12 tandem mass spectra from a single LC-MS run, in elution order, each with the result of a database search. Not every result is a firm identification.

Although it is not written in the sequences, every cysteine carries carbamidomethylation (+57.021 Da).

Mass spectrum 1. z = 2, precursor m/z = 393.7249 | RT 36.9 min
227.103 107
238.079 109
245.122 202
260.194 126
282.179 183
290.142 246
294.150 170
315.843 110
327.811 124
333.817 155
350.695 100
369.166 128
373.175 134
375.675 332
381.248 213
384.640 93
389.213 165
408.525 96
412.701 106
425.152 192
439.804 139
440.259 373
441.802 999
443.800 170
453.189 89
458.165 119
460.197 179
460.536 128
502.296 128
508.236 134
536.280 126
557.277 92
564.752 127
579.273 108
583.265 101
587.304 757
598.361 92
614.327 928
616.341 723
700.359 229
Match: AVNIVDR
Confidence: 0.90
Matched intensity: 14%
Interpreted peaks: y2 290.14, y3 389.21, y4 502.30, y5 616.34

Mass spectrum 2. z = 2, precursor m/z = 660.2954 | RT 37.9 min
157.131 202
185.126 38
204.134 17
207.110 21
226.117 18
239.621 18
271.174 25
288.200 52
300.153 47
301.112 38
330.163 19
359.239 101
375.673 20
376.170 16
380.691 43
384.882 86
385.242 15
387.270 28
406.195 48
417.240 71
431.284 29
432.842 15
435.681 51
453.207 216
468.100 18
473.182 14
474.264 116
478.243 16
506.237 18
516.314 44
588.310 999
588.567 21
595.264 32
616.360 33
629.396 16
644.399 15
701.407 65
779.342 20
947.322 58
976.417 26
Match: ETLDDSPYSHR
Confidence: 0.60
Not ruled out: anything else (prob. 0.40)
Interpreted peaks: y5++ 330.16, y8 976.42

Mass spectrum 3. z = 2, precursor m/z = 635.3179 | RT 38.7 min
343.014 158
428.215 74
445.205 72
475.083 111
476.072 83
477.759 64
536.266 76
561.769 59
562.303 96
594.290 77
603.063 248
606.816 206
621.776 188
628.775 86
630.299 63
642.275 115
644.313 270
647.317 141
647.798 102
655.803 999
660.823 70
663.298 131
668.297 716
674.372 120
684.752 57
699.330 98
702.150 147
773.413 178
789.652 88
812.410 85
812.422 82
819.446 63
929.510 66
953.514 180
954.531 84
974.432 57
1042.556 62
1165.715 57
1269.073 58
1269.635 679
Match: TEQVLYSGTSGK
Confidence: 0.90
Matched intensity: 15%
Interpreted peaks: y6 536.27, y7 699.33, y8 812.41, precursor 1269.64

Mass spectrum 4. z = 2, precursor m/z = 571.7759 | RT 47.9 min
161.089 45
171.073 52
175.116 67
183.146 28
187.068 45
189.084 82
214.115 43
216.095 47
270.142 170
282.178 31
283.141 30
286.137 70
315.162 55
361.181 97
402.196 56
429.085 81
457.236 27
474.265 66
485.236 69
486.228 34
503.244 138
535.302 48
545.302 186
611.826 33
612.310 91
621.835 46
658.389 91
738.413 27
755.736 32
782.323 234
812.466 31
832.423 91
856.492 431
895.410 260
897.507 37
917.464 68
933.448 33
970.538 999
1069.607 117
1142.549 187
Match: YFSQDIVDR
Confidence: 0.90
Matched intensity: 9%
Interpreted peaks: y1 175.12, a2 283.14, y7 832.42, precursor 1142.55

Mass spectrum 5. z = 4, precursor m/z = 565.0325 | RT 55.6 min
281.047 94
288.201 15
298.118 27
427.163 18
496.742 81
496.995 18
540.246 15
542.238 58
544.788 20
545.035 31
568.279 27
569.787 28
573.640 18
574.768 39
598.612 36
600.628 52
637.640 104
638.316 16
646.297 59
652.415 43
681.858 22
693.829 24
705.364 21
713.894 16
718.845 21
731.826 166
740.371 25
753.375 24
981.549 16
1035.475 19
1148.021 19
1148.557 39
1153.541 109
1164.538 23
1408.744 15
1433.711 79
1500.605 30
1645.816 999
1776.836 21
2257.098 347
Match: FSENELENAELLKDEHAIR
Confidence: 0.60
Not ruled out: anything else (prob. 0.40)
Interpreted peaks: y2 288.20, y6 740.37, y8 981.55, y12 1408.74, precursor 2257.10

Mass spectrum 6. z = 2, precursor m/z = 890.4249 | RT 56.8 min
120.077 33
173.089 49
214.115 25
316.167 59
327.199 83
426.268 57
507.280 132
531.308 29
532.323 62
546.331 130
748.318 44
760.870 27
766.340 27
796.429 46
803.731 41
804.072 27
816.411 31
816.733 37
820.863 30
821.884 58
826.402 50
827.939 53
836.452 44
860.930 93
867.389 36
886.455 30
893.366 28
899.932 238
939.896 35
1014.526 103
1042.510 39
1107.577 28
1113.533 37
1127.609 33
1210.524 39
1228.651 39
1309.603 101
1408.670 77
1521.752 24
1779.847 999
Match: DDYSATITPEDGNLLR
Confidence: 0.90
Matched intensity: 42%
Interpreted peaks: b7-H2O 748.32, b7 766.34, y7 816.41, b8 867.39, y9 1014.53, y10 1127.61, y11 1228.65, precursor 1779.85

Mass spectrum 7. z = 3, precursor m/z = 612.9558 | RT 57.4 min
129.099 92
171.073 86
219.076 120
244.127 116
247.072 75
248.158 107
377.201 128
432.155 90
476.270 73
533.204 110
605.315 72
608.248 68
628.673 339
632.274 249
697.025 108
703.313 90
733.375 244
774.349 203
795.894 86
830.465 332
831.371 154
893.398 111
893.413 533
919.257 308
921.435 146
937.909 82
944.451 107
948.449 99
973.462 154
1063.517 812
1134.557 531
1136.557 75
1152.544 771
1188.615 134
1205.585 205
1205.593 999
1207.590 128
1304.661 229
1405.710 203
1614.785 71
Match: DMGQTVAAGLCQEVETK
Confidence: 0.99
Matched intensity: 46%
Interpreted peaks: a2 219.08, b2 247.07, y2 248.16, y3 377.20, b4 432.16, y4 476.27, b5 533.20, y5 605.32, b6 632.27, b7 703.31, y6 733.38, b8 774.35, y15++ 795.89, b9 831.37, y7 893.40, b10 944.45, y9 1063.52, y10 1134.56, y11 1205.59, y12 1304.66, y13 1405.71

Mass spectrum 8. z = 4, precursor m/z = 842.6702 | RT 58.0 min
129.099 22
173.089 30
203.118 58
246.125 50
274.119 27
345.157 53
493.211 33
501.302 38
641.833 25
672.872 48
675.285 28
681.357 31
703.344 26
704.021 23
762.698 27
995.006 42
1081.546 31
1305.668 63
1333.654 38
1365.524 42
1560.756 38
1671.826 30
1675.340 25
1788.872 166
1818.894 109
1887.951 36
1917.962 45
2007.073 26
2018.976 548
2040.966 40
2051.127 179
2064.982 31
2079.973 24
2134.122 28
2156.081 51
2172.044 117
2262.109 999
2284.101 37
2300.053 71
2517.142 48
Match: VKLEDLDYKPKPIDENFAEDTENYPVTGK
Confidence: 0.60
Not ruled out: anything else (prob. 0.40)
Interpreted peaks: y5 501.30

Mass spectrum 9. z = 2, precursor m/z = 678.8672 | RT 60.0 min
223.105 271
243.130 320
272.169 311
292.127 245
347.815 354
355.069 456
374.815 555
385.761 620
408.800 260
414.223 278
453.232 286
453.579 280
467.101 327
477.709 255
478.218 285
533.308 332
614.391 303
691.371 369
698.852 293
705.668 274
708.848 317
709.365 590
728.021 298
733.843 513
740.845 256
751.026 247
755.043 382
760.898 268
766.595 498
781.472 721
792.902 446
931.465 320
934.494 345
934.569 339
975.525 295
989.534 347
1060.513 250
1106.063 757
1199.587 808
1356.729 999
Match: YQMPVIHLIDK
Confidence: 0.60
Not ruled out: anything else (prob. 0.40)
Interpreted peaks: b2 292.13, y9++ 533.31, y8 934.57, precursor 1356.73

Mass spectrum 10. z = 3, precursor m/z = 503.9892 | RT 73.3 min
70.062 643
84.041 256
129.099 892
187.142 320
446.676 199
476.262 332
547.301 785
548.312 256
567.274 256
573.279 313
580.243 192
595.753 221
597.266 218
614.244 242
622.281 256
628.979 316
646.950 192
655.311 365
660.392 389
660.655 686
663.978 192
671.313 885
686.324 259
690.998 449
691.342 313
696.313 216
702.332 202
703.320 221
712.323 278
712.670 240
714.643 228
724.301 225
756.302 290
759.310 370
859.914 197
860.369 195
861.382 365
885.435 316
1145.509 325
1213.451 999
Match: LIAKLPTIIAMIGR
Confidence: 0.60
Not ruled out: anything else (prob. 0.40)
Interpreted peaks: y4 476.26, y5 547.30, y6 660.39

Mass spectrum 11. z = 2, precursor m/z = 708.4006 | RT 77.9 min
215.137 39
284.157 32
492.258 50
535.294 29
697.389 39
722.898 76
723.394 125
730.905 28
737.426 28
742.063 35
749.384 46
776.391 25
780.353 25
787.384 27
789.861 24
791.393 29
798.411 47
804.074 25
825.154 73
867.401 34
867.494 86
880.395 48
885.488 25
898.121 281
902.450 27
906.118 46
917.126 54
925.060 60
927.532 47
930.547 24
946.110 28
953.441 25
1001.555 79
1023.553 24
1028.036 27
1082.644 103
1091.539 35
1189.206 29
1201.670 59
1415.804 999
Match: ITSLGDDLIDILK
Confidence: 0.60
Not ruled out: anything else (prob. 0.40)
Interpreted peaks: b2 215.14, b3-H2O 284.16, y9 1001.56, y11 1201.67, precursor 1415.80

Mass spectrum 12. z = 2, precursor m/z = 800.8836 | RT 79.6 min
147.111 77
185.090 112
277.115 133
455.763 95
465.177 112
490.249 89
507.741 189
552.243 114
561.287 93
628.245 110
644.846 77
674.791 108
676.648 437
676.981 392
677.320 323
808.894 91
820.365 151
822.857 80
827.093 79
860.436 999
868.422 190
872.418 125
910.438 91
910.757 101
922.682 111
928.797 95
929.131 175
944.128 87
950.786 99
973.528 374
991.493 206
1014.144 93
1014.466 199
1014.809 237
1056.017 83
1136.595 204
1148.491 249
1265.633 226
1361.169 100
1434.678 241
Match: GMFEYIGELADDIK
Confidence: 0.99
Matched intensity: 32%
Interpreted peaks: y1 147.11, b4 465.18, y4 490.25, y5 561.29, b5 628.25, y8 860.44, y9 973.53, y10 1136.60, y11 1265.63

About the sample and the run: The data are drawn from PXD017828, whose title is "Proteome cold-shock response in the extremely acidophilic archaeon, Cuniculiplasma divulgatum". The material is from Cuniculiplasma divulgatum. Cells bead-beaten in ammonium bicarbonate with protease inhibitors; RapiGest denaturation, DTT/iodoacetamide, overnight trypsin digestion; glycophosphorylase B standard spiked; nanoACQUITY UPLC with SYNAPT G2-Si label-free quantification. Proteolytic enzyme: trypsin.